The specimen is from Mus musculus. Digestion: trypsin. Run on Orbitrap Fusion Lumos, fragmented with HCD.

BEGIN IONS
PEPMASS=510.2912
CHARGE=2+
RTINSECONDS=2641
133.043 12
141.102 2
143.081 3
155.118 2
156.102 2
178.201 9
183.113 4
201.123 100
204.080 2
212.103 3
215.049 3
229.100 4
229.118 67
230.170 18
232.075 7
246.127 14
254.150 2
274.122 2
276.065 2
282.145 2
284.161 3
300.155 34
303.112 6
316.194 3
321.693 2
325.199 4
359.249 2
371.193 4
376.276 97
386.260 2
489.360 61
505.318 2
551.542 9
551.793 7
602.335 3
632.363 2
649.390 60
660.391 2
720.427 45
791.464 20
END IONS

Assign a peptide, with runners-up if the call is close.
1. DLAAC[Carbamidomethyl]IK[TMT6plex]: 99%

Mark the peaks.
133.043 immonium C(cam)
143.081 internal-AA
201.123 a2
204.080 internal-AC[Carbamidomethyl]-CO
229.118 b2
230.170 whole tag
232.075 internal-AC[Carbamidomethyl]
246.127 internal-C[Carbamidomethyl]I-CO
274.122 internal-C[Carbamidomethyl]I
282.145 b3-H2O
300.155 b3
303.112 internal-AAC[Carbamidomethyl]
359.249 y1-NH3
371.193 b4
376.276 y1
489.360 y2
632.363 y3-NH3
649.390 y3
720.427 y4
791.464 y5

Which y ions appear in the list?
y1, y2, y3, y4 and y5.